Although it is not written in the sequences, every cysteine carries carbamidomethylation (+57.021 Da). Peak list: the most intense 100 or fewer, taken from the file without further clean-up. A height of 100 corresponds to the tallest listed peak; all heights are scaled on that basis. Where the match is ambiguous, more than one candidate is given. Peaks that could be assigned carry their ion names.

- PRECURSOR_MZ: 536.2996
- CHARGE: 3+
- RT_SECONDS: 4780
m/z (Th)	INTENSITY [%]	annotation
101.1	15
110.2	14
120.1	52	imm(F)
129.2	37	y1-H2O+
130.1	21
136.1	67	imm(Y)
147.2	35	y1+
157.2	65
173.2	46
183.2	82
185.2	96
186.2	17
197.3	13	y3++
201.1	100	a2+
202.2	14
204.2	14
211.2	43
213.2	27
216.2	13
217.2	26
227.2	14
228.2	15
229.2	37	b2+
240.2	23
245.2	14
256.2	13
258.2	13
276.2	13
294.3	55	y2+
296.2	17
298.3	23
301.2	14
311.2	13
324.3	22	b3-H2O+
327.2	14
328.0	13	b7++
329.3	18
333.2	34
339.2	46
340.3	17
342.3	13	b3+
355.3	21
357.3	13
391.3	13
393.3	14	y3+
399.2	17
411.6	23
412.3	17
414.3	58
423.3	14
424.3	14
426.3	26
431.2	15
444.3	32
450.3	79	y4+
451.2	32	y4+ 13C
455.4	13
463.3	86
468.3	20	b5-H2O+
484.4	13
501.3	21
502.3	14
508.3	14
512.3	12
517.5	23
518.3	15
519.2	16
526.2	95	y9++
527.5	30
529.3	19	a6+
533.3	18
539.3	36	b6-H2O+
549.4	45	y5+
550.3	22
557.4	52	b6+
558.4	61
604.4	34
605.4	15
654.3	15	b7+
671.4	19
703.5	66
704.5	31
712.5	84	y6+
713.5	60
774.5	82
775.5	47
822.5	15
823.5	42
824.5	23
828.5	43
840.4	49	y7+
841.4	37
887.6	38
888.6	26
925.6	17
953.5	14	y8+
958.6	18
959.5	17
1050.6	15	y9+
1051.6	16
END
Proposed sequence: EVISGAPLQYVGVFK
Confidence: very strong
Other contenders: n/a
Formula: C76H119N17O21
Monoisotopic mass: 1605.8766 Da
Explained intensity: 33%
Bonds covered: 11 of 14
Order not fixed by the main ion series: E1-V2, S4-A6

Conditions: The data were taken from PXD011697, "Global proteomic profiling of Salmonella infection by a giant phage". Sample: Salmonella phage SPN3US. Sample details: material: cells; medium: M9CA medium with glucose. The proteins had been digested by trypsin. The instrument was Orbitrap Fusion Lumos. Fragments were measured at unit resolution, so match them within 0.5 m/z.